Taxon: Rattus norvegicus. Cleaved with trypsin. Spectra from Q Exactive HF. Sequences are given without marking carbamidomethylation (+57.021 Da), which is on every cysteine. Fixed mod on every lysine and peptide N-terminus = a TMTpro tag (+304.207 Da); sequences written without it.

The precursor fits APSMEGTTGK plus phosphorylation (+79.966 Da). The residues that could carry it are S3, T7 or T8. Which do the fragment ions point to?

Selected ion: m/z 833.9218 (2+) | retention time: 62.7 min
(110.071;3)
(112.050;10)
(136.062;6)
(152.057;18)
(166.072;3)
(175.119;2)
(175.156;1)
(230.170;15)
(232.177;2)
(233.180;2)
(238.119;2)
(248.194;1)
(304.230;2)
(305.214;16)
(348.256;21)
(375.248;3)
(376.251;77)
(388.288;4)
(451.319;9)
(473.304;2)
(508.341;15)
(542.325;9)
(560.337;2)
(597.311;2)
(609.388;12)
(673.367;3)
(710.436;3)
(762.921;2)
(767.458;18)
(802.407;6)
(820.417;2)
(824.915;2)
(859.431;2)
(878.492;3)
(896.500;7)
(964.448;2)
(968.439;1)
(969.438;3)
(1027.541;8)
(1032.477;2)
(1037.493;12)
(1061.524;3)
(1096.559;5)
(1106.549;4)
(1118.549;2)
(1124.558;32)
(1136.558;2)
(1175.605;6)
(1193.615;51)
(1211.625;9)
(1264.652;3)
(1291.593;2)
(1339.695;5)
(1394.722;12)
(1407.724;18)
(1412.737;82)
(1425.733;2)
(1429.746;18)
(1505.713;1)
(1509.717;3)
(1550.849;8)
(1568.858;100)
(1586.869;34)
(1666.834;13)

Compatible with y5 at 767.458, y6 at 896.500 and y7 at 1027.541: S3. Not compatible: T7. Take y3 at 609.388, y5 at 767.458 and y7 at 1027.541: this evidence fits S3 and not T8. Site assignment: S3 (APS(ph)MEGTTGK).

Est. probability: 99%
Annotation: y1 at 451.32, y2 at 508.34, y3 at 609.39, y4 at 710.44, y5 at 767.46, y6 at 896.50, y7 at 1027.54, y9 at 1291.59, b1 at 376.25, b2 at 473.30, y6-H2O at 878.49, y8-H3PO4 at 1096.56, y9-H3PO4 at 1193.62, y9-H3PO4^2 at 597.31, b3-H3PO4 at 542.33, b4-H3PO4 at 673.37, b5-H3PO4 at 802.41, b6-H3PO4 at 859.43, b8-H3PO4 at 1061.52, b9-H3PO4 at 1118.55, a1 at 348.26, precursor-H2O^2 at 824.92, precursor at 1666.83, tag ion at 305.21